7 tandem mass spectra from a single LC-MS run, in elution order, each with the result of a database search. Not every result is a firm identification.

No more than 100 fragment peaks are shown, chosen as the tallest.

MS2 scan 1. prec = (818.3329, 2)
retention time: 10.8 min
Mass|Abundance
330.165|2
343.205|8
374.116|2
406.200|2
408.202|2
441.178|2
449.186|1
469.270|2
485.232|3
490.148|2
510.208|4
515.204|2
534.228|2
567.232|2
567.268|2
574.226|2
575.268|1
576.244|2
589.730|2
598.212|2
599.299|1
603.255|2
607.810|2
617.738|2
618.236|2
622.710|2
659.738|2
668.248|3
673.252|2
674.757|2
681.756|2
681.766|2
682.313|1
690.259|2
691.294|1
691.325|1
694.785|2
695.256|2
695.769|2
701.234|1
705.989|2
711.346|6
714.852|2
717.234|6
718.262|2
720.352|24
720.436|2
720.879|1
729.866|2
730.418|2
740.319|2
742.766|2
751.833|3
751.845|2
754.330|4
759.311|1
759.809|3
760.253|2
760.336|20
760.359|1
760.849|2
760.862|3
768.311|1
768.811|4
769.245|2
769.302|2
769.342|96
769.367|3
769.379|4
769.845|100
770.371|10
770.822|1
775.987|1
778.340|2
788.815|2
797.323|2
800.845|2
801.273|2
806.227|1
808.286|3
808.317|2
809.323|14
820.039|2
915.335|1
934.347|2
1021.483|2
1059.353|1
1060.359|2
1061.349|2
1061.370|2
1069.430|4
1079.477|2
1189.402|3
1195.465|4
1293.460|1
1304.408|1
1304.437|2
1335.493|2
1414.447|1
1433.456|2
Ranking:
1. SSVQGAS(ph)SREGS(ph)PAR | 50%
2. SSVQGASS(ph)REGS(ph)PAR | 45%
Same sequence; the site is what is uncertain.
Assignments (best match): y(3) = 343.21, y(4) = 510.21, y(5) = 567.23, y(11)(2+) = 617.74, y(11)(2+) iso1 = 618.24, y(12)-NH3(2+) = 673.25, y(12)(2+) = 681.77, y(13)-H3PO4(2+) = 682.31, b(13)(2+) = 695.77, precursor-H3PO4(2+) = 769.34, precursor-H3PO4(2+) iso1 = 769.85, precursor-H2O(2+) = 809.32, b(10) = 1069.43, y(10)-H3PO4 = 1079.48, b(12)-H3PO4 = 1195.47, b(12) = 1293.46

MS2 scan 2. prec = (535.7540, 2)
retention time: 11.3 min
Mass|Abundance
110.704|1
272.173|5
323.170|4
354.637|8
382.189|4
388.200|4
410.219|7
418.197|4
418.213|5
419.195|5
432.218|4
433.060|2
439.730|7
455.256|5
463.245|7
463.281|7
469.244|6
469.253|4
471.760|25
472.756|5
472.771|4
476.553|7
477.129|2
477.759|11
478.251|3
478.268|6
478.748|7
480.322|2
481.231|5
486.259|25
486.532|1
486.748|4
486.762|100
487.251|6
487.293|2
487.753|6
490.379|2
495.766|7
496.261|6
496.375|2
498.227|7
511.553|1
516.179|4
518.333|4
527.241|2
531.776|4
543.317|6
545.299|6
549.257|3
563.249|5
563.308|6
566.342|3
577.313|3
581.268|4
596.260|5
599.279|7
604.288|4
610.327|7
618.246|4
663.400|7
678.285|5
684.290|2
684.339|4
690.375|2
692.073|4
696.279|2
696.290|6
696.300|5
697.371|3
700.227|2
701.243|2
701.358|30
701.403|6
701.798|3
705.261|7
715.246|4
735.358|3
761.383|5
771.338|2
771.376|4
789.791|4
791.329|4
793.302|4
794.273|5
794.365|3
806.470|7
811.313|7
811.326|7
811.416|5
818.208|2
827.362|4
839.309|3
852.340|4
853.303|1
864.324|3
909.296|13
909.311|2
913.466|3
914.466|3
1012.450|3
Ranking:
1. RSTSLSS(ph)PR | 75%
2. RSTSLS(ph)SPR | 10%
3. another sequence or form | 15%
Same sequence; the site is what is uncertain.
Assignments (best match): y(2) = 272.17, b(4) = 432.22, precursor-H3PO4(2+) = 486.76, precursor-NH3(2+) = 527.24, b(5) = 545.30, b(7)-H3PO4 = 701.36, y(7) = 827.36

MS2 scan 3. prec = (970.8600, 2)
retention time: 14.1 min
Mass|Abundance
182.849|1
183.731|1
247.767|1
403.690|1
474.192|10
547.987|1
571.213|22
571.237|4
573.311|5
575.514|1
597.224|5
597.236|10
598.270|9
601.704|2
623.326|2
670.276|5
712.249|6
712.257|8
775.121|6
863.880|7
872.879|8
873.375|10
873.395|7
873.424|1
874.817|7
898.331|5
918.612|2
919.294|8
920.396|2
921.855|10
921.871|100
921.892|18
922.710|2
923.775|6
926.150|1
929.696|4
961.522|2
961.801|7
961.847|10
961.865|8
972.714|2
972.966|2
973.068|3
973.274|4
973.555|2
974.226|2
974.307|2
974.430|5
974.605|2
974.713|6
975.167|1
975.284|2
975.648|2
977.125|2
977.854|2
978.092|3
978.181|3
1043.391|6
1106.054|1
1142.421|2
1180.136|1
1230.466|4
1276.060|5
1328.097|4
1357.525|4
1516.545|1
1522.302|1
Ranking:
1. S(ph)KATEDGEEDEVS(ph)AGEK | 85%
2. SKAT(ph)EDGEEDEVS(ph)AGEK | 5%
Same sequence; the site is what is uncertain.
Chemical formula: C70H115N19O41P2; Precursor mass error: +4.2 ppm; Matched intensity: 40%
Assignments (best match): y(5) = 571.21, b(5) = 597.22, y(6) = 670.28, b(6) = 712.26, b(8) = 898.33, precursor-H3PO4(2+) = 921.87, precursor-H2O(2+) = 961.85, y(9) = 1043.39

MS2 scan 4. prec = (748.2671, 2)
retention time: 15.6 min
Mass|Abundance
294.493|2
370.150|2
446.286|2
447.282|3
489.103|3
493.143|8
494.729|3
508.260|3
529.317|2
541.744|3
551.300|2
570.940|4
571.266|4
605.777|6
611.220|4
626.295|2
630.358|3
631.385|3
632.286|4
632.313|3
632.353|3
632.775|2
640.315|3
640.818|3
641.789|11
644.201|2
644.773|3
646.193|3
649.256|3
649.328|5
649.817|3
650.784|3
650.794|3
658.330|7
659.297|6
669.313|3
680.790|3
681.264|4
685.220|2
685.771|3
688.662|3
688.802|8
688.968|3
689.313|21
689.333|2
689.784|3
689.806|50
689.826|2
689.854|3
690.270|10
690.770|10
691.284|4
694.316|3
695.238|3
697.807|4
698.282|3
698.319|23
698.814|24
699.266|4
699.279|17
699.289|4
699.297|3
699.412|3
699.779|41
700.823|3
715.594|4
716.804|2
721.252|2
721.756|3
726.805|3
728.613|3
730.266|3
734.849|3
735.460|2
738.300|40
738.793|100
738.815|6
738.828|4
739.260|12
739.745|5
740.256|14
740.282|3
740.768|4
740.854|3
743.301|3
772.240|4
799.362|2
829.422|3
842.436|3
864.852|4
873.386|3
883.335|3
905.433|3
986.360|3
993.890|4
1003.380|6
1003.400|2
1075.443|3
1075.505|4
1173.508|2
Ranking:
1. HS(ph)STPNSS(ph)EFSR | 15%
2. HS(ph)STPNS(ph)SEFSR | 10%
3. HS(ph)STPNSSEFS(ph)R | 10%
4. HSS(ph)TPNSS(ph)EFSR | 5%
5. another sequence or form | 60%
Same sequence; the site is what is uncertain.
Assignments (best match): b(4) = 493.14, y(6)-H3PO4 = 694.32, precursor-H3PO4(2+) = 699.28, precursor-H2O(2+) = 739.26, precursor-NH3(2+) = 739.75, y(8)-NH3 = 986.36, y(8) = 1003.38

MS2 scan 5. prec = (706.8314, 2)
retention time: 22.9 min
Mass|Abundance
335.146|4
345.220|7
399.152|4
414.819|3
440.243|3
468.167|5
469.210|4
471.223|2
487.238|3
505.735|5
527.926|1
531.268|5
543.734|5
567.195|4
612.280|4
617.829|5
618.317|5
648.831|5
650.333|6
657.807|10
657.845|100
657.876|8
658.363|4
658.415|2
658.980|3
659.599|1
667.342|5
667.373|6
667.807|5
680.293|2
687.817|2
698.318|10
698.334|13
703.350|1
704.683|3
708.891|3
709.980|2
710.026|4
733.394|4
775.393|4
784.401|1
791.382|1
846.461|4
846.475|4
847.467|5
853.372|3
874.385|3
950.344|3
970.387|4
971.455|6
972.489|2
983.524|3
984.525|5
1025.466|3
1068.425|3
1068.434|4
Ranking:
1. RNES(ph)LTATDGLR | 90%
Chemical formula: C53H94N19O24P; Precursor mass error: +1.8 ppm; Matched intensity: 42%
Assignments: y(3) = 345.22, b(4)-H3PO4 = 469.21, b(4) = 567.20, precursor-H3PO4(2+) = 657.85, precursor-NH3(2+) = 698.32, y(7) = 733.39, y(8) = 846.46, b(9) = 1068.43

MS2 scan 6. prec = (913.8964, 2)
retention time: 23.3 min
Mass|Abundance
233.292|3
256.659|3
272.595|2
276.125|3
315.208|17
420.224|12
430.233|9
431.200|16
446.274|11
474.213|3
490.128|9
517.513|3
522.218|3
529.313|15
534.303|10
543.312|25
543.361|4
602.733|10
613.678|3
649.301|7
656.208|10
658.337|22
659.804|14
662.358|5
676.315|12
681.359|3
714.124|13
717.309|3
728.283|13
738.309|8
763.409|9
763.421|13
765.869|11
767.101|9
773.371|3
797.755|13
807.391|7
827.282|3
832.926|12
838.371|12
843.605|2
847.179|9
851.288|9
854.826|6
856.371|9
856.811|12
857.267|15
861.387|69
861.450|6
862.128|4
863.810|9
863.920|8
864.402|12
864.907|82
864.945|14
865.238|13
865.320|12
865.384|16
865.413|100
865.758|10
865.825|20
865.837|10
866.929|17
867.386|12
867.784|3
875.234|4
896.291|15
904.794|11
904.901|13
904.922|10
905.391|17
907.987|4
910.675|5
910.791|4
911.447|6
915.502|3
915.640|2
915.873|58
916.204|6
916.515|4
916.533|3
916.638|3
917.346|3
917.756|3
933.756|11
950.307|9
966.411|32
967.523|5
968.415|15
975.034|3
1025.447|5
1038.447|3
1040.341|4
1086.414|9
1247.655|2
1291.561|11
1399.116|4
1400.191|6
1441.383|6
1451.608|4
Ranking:
1. S(ph)ETRENGVTDDLDAPK | 80%
2. SETRENGVT(ph)DDLDAPK | 10%
Same sequence; the site is what is uncertain.
Assignments (best match): y(3) = 315.21, y(4) = 430.23, y(5) = 543.31, y(6) = 658.34, y(14)(2+) = 765.87, y(7) = 773.37, precursor-H3PO4(2+) = 864.91, precursor-H2O(2+) = 904.90, precursor-NH3(2+) = 905.39

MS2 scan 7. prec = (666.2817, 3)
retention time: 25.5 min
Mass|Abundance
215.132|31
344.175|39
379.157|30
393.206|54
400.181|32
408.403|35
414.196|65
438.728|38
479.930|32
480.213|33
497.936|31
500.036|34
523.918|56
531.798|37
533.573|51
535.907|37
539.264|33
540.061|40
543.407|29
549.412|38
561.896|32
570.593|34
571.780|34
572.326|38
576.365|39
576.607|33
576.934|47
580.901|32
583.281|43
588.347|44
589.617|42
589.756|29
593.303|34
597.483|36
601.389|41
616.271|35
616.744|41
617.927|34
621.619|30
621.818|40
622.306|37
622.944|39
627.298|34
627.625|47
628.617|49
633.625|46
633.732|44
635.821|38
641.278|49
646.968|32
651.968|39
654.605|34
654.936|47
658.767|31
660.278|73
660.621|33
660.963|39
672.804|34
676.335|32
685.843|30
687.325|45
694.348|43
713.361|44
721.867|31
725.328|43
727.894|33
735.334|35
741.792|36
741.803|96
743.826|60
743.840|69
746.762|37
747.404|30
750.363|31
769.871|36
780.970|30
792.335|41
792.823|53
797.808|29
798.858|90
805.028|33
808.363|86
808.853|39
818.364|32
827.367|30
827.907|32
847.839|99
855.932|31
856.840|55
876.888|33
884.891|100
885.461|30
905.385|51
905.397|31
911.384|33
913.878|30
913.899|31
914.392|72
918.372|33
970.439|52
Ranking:
1. GNIETTS(ph)EDGQVFS(ph)PKK | 55%
2. GNIETT(ph)SEDGQVFS(ph)PKK | 25%
3. GNIET(ph)TSEDGQVFS(ph)PKK | 5%
Same sequence; the site is what is uncertain.
Assignments (best match): y(6)(2+) = 393.21, b(4) = 414.20, y(4) = 539.26, y(5)-H3PO4 = 588.35, precursor-H3PO4(3+) = 633.63, precursor-H2O(3+) = 660.28, precursor-NH3(3+) = 660.62, y(12)(2+) = 741.80, y(13)(2+) = 792.34, y(14)-H2O(2+) = 847.84, y(14)(2+) = 856.84, b(16)-H3PO4(2+) = 876.89

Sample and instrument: The sample was obtained from Homo sapiens. Recorded for this sample: strain: HEK293T; material: cell lysate; extract: TiO2 phosphopeptide enrichment. Digested with trypsin.